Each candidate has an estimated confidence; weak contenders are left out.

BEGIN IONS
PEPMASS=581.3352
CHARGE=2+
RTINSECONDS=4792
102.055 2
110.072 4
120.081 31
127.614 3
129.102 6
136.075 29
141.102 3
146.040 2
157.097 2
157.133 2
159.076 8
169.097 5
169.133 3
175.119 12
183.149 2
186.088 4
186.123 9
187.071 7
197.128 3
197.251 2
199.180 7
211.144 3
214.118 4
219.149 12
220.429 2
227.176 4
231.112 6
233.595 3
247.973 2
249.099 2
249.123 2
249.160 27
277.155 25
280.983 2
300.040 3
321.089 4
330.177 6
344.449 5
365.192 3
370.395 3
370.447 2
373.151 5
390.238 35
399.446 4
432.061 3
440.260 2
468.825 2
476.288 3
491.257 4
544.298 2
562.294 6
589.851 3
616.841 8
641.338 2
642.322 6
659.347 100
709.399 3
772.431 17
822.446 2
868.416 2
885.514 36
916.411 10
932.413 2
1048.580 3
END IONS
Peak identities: 175.12 = y1 | 491.26 = y4 | 562.29 = y5 | 659.35 = y6 | 330.18 = y6^2+ | 772.43 = y7 | 885.51 = y8 | 1048.58 = y9 | 277.16 = b2 | 390.24 = b3 | 641.34 = y6-H2O | 642.32 = y6-NH3 | 249.16 = a2 | 141.10 = internal PA-CO | 159.08 = internal AS | 169.10 = internal PA | 183.15 = internal LP-CO | 199.18 = internal IL-CO | 211.14 = internal LP | 227.18 = internal IL | 136.08 = imm(Y)
Putative peptide: LYILPASQTR
Chance of being right: 0.99
Mods: none
Calculated monoisotopic mass: 1160.6554 Da
Intensity explained: 65%
Measured neutral mass: 1160.656 Da
Order not shown by the fragments: S7-T9

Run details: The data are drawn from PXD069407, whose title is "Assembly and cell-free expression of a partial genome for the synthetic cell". The sample: material: cell-free expression reaction (PURE system); time: 16 h at 37 °C; extract: tryptic digest. Protease: trypsin. The spectra were recorded on Q Exactive.